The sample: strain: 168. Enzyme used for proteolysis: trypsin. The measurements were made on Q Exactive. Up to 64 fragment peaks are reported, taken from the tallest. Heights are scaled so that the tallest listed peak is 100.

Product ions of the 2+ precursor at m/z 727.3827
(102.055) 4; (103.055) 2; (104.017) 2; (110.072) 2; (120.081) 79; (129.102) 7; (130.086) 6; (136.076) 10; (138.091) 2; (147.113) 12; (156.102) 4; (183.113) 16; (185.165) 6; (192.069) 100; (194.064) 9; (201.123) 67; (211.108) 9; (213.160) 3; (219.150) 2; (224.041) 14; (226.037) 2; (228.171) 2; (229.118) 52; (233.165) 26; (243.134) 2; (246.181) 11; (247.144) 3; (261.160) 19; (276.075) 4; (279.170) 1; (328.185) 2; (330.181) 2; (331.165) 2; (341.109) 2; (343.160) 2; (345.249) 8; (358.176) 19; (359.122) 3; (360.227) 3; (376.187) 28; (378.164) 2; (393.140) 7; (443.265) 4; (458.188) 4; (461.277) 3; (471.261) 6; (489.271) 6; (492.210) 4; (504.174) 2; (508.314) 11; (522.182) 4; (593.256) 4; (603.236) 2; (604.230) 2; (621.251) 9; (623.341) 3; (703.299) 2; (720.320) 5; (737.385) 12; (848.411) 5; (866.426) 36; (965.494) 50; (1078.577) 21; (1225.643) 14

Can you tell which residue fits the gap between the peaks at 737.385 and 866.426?
Taking the difference yields 129.041, in agreement with glutamate (E), residue mass 129.043.

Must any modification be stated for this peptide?
No, nothing to report.

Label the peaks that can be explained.
147.113 y1 +K, 246.181 y2 +V, 345.249 y3 +V, 508.314 y4 +Y, 623.341 y5 +D, 737.385 y6 +N, 866.426 y7 +E, 965.494 y8 +V, 1078.577 y9 +L, 1225.643 y10 +F, 229.118 b2 +EV, 376.187 b3 +F, 489.271 b4 +L, 129.102 y1-H2O, 130.086 y1-NH3, 228.171 y2-H2O, 848.411 y7-H2O, 211.108 b2-H2O, 358.176 b3-H2O, 471.261 b4-H2O, 102.055 a1, 201.123 a2, 461.277 a4, 185.165 LV-CO internal, 213.160 LV internal, 219.150 VF-CO internal, 233.165 FL-CO internal, 247.144 VF internal, 261.160 FL internal, 341.109 END-H2O internal, 343.160 VEN internal, 359.122 END internal, 360.227 VFL internal, 378.164 DYV internal, 393.140 NDY internal, 458.188 VEND internal, 492.210 NDYV internal, 522.182 ENDY internal, 120.081 Imm-F, 136.076 Imm-Y

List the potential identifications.
EVFLVENDYVVK
ID confidence: confident